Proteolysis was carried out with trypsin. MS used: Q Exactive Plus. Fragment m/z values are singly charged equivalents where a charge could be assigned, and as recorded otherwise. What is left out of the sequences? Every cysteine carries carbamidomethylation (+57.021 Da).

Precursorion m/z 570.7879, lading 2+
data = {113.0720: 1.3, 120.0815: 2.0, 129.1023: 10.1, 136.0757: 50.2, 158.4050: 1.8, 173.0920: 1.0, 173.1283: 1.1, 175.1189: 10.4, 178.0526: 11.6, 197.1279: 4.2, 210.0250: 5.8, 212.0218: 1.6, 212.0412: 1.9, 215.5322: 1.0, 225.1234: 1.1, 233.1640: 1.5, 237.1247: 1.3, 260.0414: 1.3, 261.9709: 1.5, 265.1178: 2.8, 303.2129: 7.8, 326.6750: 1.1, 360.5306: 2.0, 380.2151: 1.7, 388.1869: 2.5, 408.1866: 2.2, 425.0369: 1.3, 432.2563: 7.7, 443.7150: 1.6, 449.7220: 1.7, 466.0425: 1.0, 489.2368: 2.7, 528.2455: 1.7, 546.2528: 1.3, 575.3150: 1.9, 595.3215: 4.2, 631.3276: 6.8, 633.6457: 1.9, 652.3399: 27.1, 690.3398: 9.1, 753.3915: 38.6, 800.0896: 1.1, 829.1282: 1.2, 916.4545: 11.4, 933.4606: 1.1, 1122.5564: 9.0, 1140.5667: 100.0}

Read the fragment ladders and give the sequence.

The precursor has m/z 570.7879 and charge 2+, which gives a neutral mass of 1139.561 Da.

From a start of water plus a proton (19.018), the y ions read from the C-terminal end:
y1 175.1189: +156.1011 = R
y2 303.2129: +128.0940 = K
y3 432.2563: +129.0434 = E
y4 595.3215: +163.0652 = Y
y5 652.3399: +57.0184 = G
y6 753.3915: +101.0516 = T
y7 916.4545: +163.0630 = Y
Delta mass, final y ion to intact peptide (MH+): 224.11 = a stretch that the mass alone does not identify

Start at 1.007 (a proton) and follow the b series from the N-terminus:
b? 225.1234: +224.1161 = a stretch that the mass alone does not identify
b? 388.1869: +163.0635 = Y
b? 489.2368: +101.0499 = T
b? 546.2528: +57.0160 = G

That gives {224.1161}YTGYEKR; these steps do not settle the rest.

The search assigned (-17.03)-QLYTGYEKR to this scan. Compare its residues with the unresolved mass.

Gap 224.1161 -> (-17.03)-QL (224.116)
Whole peptide: calculated 1139.561 Da, measured 1139.561.

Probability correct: 99%
Peak labels: 1140.5667 = parent, 136.0757 = imm. Y, 753.3915 = y6, 652.3399 = y5, 916.4545 = y7, 175.1189 = y1, 303.2129 = y2, 432.2563 = y3, 197.1279 = a2, 595.3215 = y4, 265.1178 = YT internal, 489.2368 = b4, 388.1869 = b3, 449.7220 = y7-H2O^2, 528.2455 = b5-H2O, 237.1247 = YT-CO internal, 546.2528 = b5, 225.1234 = b2, 326.6750 = y5^2